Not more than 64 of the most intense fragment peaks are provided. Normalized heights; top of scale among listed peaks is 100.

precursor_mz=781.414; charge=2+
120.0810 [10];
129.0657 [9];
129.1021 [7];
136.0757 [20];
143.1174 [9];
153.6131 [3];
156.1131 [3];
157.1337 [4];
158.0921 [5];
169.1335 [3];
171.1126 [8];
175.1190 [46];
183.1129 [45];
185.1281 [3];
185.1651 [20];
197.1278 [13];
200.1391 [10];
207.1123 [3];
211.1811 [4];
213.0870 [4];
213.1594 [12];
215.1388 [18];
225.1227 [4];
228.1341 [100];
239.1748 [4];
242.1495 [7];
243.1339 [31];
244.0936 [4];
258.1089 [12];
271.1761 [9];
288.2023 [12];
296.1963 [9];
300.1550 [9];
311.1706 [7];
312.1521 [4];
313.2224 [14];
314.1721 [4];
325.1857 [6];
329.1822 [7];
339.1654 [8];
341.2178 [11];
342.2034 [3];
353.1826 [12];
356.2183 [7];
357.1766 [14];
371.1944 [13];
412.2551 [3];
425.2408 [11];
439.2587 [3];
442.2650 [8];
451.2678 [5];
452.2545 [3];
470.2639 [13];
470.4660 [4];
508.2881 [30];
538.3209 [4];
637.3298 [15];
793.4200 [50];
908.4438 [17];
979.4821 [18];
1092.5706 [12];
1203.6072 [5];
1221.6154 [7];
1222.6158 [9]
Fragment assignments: 129.0657 (b2), 136.0757 (imm. Y), 143.1174 (AV-CO internal), 157.1337 (LA-CO internal), 158.0921 (y1-NH3), 171.1126 (AV internal), 175.1190 (y1), 185.1281 (LA internal), 185.1651 (VI-CO internal), 200.1391 (a3), 213.1594 (VI internal), 215.1388 (IE-CO internal), 225.1227 (IE-H2O internal), 228.1341 (b3), 243.1339 (IE internal), 244.0936 (ADG internal), 271.1761 (y2-NH3), 288.2023 (y2), 300.1550 (LAD internal), 313.2224 (a4), 314.1721 (ELA internal), 341.2178 (b4), 342.2034 (VIE internal), 356.2183 (IEL internal), 357.1766 (LADG internal), 442.2650 (a5), 451.2678 (y3), 452.2545 (b5-H2O), 470.2639 (b5), 508.2881 (y4), 637.3298 (y5), 793.4200 (y7), 908.4438 (y8), 979.4821 (y9), 1092.5706 (y10), 1203.6072 (y11-H2O), 1221.6154 (y11), 1222.6158 (y11 13C)
Peptide matches:
  GAVIELADGVEGYLR | 99%
Modified residues: none
Elemental formula: C69H112N18O23
Monoisotopic mass: 1560.8148 Da
Explained intensity: 73%

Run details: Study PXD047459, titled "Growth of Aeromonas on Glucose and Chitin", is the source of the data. The study covers Aeromonas bestiarum and Aeromonas rivuli. The sample: strain: DSM 13956; material: culture supernatant (secretome); medium: M9 minimal medium with amorphous chitin 0.5 g/L. Digestion protease: trypsin. Note that the data were acquired on Q Exactive HF with HCD fragmentation.